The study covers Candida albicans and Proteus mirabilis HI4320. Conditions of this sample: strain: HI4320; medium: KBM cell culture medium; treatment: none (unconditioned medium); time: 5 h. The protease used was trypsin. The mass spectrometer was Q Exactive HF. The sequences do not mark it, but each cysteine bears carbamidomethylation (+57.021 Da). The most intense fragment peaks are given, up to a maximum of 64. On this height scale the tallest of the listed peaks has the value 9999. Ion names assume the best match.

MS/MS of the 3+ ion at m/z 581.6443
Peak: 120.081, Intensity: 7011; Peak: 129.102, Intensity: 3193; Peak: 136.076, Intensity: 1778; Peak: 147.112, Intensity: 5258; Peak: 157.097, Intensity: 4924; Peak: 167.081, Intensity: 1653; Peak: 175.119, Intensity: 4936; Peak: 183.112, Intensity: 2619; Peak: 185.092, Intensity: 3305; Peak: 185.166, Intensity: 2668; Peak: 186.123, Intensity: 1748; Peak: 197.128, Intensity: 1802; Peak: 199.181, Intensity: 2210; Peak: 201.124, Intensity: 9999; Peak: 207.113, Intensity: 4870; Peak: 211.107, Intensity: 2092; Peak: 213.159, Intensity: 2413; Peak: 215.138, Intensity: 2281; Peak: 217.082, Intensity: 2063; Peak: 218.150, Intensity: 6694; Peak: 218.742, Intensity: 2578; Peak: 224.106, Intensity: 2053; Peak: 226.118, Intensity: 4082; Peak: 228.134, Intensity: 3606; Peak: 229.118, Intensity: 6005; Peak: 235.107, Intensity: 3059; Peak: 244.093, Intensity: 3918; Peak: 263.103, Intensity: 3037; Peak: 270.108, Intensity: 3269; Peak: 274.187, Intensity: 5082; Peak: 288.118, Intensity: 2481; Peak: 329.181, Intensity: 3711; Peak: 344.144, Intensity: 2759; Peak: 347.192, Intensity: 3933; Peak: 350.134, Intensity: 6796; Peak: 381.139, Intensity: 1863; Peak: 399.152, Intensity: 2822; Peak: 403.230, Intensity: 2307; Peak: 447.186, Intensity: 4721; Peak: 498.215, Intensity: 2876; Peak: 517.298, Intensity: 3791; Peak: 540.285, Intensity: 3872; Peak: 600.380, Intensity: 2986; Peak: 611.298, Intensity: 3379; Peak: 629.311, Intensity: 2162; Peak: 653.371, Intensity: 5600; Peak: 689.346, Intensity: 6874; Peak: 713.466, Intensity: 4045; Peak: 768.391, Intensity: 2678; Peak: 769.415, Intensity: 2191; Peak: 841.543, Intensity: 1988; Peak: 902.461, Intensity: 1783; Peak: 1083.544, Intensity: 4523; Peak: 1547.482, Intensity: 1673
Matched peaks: a2+ at 201.124, y7+ at 689.346, y2+ at 218.150, b2+ at 229.118, y1+ at 147.112, y3+ at 347.192, int. GDA at 244.093, y5+ at 517.298, y3-H2O+ at 329.181, b6-H2O+ at 611.298, int. DAT-H2O at 270.108, y1-H2O+ at 129.102, b5-H2O+ at 498.215, b3+ at 344.144, int. DAT at 288.118, b6+ at 629.311, b2-H2O+ at 211.107, y9+ at 902.461
Rank 1: VEDATLVLNVGDAVEAK
Posterior probability: 0.99
Molecular formula: C75H127N19O28; Calculated monoisotopic mass: 1741.9098 Da; Precursor mass error: +0.7 ppm; Share of listed intensity explained: 39%; Backbone bonds with an ion: 9 of 16; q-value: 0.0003; Protein match: 30S ribosomal protein S1 (rpsA, B4ET27); Position in protein: 488-504; Protein's organism: Proteus mirabilis; Observed mass: 1741.911 Da; Residues the ladder does not order: V1-E2, A4-L6, V7-L8, N9-V10, G11-D12, A13-V14
Likely interfering peptide: PSFDIVSEVDLHEVR (3+, m/z 581.30): y1+ at 175.119, b2+ at 185.092, y2+ at 274.187, y3+ at 403.230, b4+ at 447.186, y4+ at 540.285, y5+ at 653.371, y9+ at 1083.544